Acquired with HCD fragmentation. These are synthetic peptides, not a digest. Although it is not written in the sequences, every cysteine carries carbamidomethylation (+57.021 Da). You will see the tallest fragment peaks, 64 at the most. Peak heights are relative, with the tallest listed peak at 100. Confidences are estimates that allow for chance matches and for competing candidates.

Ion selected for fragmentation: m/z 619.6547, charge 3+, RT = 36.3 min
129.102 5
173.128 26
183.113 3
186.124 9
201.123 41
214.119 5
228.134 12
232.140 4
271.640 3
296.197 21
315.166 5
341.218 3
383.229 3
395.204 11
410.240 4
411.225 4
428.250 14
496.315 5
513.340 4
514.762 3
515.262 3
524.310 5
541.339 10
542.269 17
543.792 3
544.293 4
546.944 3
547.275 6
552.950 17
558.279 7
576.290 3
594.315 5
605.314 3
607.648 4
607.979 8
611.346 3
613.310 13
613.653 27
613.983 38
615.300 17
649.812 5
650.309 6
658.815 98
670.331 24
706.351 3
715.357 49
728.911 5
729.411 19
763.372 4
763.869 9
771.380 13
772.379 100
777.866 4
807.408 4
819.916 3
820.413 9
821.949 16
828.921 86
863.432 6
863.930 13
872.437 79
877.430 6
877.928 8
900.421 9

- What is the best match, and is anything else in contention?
  LSLNLSNSKETGAFYGR
Assignment confidence: secure, 99%
Lower-ranked matches: none in contention

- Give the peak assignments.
  y2 = 232.140; y3 = 395.204; y4 = 542.269; y4 2+ = 271.640; y5 = 613.310; y6 = 670.331; y7 = 771.380; y8 = 900.421; y9 2+ = 514.762; y10 2+ = 558.279; y11 2+ = 615.300; y12 2+ = 658.815; y13 2+ = 715.357; y14 2+ = 772.379; y15 2+ = 828.921; y15 3+ = 552.950; y16 2+ = 872.437; b2 = 201.123; b4 = 428.250; b5 = 541.339; b10 2+ = 543.792; b11 2+ = 594.315; y12-H2O 2+ = 649.812; y13-H2O 2+ = 706.351; y14-H2O 2+ = 763.372; y14-NH3 2+ = 763.869; y15-H2O 2+ = 819.916; y15-NH3 2+ = 820.413; y16-H2O 2+ = 863.432; y16-NH3 2+ = 863.930; b2-H2O = 183.113; b3-H2O = 296.197; b4-H2O = 410.240; b4-NH3 = 411.225; b5-NH3 = 524.310; b6-NH3 = 611.346; a2 = 173.128; a5 = 513.340; prec-H2O 3+ = 613.653; prec-NH3 3+ = 613.983; internal LN = 228.134; internal SLN = 315.166; internal LNL = 341.218; y9 2+ isotope = 515.262; b10 2+ isotope = 544.293; y12-H2O 2+ isotope = 650.309